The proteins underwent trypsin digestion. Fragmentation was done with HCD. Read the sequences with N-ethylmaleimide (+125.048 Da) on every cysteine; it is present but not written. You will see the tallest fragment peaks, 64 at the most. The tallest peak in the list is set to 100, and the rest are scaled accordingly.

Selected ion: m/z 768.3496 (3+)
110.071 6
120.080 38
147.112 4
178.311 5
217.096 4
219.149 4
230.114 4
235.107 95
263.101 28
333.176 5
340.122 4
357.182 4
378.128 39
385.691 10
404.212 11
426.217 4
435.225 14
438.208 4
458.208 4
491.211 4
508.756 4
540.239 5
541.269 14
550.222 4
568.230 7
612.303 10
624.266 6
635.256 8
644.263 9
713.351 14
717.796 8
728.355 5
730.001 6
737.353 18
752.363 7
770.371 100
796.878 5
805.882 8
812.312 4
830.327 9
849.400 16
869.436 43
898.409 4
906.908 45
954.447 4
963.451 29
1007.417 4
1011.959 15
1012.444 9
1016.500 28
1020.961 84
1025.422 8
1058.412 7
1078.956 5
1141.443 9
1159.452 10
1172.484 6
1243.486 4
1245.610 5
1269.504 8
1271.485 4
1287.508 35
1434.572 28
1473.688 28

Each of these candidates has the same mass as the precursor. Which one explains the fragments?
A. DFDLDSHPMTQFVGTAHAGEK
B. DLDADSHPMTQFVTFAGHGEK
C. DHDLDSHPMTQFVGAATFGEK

Choice A, DFDLDSHPMTQFVGTAHAGEK. Matched b and y ion counts: 32 for A, 3 for B and 3 for C.

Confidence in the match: very strong, 99%
Fragment matches: {"Imm-H": 110.07, "Imm-F": 120.08, "y1": 147.11, "a2": 235.11, "b2": 263.10, "y3": 333.18, "int. DSH": 340.12, "y7++": 357.18, "b3": 378.13, "y8++": 385.69, "y4": 404.21, "y9-H2O++": 426.22, "y9++": 435.23, "b4": 491.21, "y10++": 508.76, "y5": 541.27, "y6": 612.30, "b11-H2O++": 635.26, "b11++": 644.26, "y7": 713.35, "b12++": 717.80, "y14-H2O++": 728.36, "y20+++": 730.00, "y14++": 737.35, "y8-H2O": 752.36, "y8": 770.37, "y15-H2O++": 796.88, "y15++": 805.88, "b7-H2O": 812.31, "b7": 830.33, "y16++": 849.40, "y9": 869.44, "y17-NH3++": 898.41, "y17++": 906.91, "y18-H2O++": 954.45, "y18++": 963.45, "y19-H2O++": 1011.96, "y19-NH3++": 1012.44, "y10": 1016.50, "y19++": 1020.96, "b9": 1058.41, "b20++": 1078.96, "b10-H2O": 1141.44, "b10": 1159.45, "y12": 1245.61, "b11-H2O": 1269.50, "b11": 1287.51, "b12": 1434.57, "y14": 1473.69}